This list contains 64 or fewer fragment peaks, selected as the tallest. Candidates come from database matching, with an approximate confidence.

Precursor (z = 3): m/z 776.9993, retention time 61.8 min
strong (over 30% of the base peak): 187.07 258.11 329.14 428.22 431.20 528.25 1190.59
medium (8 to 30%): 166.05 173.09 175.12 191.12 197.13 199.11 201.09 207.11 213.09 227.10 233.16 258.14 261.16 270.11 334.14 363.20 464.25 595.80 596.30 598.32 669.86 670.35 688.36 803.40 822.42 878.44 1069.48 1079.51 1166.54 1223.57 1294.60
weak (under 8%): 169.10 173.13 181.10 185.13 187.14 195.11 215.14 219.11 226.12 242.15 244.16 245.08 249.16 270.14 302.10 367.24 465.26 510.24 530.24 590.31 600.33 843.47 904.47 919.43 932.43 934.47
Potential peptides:
1. DAAAVIADDAM[Oxidation]GDVDEPEPPPAM[Oxidation], 90%
Modifications: oxidation on M11 and oxidation on M23
Calculated monoisotopic mass: 2327.9774 Da
Precursor mass error: -0.6 ppm
Explained intensity: 44%
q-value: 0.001
From protein: Uncharacterized protein (PANT1444_LOCUS11019, A0A6T7RXJ0)
Residues: 176-198
Protein's organism: Phaeocystis antarctica
Precursor neutral mass: 2327.976 Da
Residues the ladder does not order: D1-A2, I6-E18, P21-A22
Identified fragments:
166.05  y1
334.14  y3
431.20  y4
528.25  y5
187.07  b2
258.11  b3
329.14  b4
428.22  b5
173.09  y2-CH4SO
270.14  y3-CH4SO
464.25  y5-CH4SO
242.15  AAV internal
302.10  ADD internal
363.20  PPPA internal

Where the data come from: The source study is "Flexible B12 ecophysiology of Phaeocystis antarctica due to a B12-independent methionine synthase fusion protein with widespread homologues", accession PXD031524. The sample was sourced from Phaeocystis antarctica. Peptides were generated by digestion with trypsin. Source instrument: Q Exactive.